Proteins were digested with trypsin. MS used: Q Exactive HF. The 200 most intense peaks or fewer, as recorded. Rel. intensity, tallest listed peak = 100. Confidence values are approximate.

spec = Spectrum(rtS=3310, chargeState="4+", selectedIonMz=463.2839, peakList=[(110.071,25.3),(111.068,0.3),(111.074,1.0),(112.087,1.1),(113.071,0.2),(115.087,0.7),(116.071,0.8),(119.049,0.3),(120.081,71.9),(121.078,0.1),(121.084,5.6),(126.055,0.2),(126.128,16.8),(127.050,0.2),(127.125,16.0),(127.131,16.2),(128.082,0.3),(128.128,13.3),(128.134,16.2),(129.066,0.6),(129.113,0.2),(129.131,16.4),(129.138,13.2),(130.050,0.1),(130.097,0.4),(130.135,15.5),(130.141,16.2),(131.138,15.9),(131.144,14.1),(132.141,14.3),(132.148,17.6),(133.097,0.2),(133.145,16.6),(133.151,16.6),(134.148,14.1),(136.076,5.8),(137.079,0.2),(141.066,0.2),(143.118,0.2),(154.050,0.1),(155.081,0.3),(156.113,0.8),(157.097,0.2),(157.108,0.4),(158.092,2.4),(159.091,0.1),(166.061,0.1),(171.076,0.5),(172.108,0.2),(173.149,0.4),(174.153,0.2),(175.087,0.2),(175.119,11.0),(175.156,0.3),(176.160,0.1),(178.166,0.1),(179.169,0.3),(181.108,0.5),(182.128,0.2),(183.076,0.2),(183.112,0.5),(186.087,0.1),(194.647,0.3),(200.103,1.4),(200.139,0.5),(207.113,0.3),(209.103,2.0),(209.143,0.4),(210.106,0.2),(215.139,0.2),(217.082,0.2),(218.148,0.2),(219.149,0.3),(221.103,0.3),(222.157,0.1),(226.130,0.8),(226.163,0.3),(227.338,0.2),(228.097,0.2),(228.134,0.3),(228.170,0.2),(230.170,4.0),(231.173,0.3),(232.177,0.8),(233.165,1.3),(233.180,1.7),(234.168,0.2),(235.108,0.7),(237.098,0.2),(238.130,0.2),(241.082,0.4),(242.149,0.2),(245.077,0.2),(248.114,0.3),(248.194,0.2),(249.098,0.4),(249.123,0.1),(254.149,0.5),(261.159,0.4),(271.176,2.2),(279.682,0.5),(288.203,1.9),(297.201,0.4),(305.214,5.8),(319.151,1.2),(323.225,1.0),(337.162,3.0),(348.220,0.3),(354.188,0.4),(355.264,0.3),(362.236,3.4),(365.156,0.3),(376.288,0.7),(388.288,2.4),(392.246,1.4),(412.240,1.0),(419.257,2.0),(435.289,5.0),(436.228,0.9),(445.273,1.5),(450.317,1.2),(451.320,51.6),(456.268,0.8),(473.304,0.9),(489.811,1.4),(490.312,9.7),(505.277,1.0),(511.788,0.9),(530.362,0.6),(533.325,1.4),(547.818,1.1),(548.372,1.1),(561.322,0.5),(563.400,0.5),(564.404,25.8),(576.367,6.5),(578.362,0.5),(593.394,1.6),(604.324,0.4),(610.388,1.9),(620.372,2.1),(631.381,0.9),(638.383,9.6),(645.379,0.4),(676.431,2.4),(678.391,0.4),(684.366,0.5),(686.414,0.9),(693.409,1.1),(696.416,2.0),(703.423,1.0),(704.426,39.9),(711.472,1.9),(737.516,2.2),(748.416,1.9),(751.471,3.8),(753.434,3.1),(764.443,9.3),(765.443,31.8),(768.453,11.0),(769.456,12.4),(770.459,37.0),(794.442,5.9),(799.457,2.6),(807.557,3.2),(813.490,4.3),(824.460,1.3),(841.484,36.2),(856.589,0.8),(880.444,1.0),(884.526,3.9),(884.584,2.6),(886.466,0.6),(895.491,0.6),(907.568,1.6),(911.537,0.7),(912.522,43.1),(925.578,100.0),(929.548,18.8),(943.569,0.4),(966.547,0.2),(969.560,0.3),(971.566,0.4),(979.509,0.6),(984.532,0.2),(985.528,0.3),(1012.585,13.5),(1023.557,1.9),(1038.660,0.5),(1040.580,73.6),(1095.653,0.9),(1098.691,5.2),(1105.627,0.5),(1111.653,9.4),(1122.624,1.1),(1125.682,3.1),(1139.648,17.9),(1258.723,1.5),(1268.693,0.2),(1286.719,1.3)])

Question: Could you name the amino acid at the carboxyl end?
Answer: Lysine (K).

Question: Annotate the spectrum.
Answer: y(1) (451.320); y(1)^2 (226.163); y(2) (564.404); y(3) (711.472); b(1) (362.236); b(3) (576.367); b(4) (704.426); b(5) (841.484); b(6) (912.522); b(7) (1040.580); b(8) (1139.648); b(9) (1286.719); b(2)-18 (445.273); b(4)-18 (686.414); b(5)-17 (824.460); b(5)-18^2 (412.240); b(6)-17 (895.491); b(7)-17 (1023.557); b(7)-18^2 (511.788); b(8)-17 (1122.624); b(8)-18^2 (561.322); a(2) (435.289); a(3) (548.372); a(4) (676.431); a(5) (813.490); a(6) (884.526); a(7) (1012.585); a(8) (1111.653); a(9) (1258.723); AQ-28 internal (172.108); HA-28 internal (181.108); AQ internal (200.103); QV-28 internal (200.139); HA internal (209.103); TL internal (215.139); QV internal (228.134); FL-28 internal (233.165); LQ internal (242.149); FL internal (261.159); QHA internal (337.162); HAQV internal (436.228); immonium H (110.071); immonium F (120.081); tag ion (305.214); tag reporter (126.128); tag reporter (127.125); tag reporter (127.131); tag reporter (128.128); tag reporter (128.134); tag reporter (129.131); tag reporter (129.138); tag reporter (130.135); tag reporter (130.141); tag reporter (131.138); tag reporter (131.144); tag reporter (132.141); tag reporter (132.148); tag reporter (133.145); tag reporter (133.151); tag reporter (134.148); immonium H M+1 (111.074); immonium F M+1 (121.084); HA internal M+1 (210.106); FL-28 internal M+1 (234.168)

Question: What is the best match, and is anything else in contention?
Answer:
- [TMTpro]-GTLQHAQVFLK[TMTpro] - high, 99%

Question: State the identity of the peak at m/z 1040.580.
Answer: m/z 1040.580 = b(7); the first 7 residues (GTLQHAQ), charge 1+.

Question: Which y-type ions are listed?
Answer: y1, y2 and y3.